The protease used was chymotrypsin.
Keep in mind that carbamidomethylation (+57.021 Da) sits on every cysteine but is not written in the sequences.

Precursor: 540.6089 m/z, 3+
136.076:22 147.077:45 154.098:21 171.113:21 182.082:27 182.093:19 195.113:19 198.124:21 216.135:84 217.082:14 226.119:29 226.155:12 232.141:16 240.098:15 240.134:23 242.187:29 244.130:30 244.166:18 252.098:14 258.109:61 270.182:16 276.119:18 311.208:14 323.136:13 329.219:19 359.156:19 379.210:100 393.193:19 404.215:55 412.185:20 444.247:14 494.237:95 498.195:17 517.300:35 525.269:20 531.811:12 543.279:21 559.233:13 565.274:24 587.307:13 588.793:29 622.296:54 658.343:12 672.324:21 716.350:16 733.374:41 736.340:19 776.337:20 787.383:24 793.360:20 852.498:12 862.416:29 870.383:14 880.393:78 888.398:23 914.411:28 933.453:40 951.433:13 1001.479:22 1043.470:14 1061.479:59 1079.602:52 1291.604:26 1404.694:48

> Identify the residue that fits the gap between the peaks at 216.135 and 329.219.
Gap of 113.084 observed, consistent with residue mass 113.084 for leucine or isoleucine (L/I).

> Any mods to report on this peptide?
None to report.

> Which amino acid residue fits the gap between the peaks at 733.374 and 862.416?
The interval measures 129.042 and matches glutamate (E), residue mass 129.043.

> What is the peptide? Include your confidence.
SKIDDKAESELKEQ
Confidence: near certain, 99%

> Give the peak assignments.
{"147.077": "y1", "198.124": "b2-H2O", "216.135": "b2", "258.109": "y2-H2O", "276.119": "y2", "311.208": "b3-H2O", "329.219": "b3", "359.156": "internal DDK", "404.215": "y3", "444.247": "b4", "517.300": "y4", "588.793": "y10++", "716.350": "y6-NH3", "733.374": "y6", "862.416": "y7", "933.453": "y8", "1291.604": "y11", "1404.694": "y12"}

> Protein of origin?
Glyoxalase 1 (glod-4, Q09253), residues 258 to 271.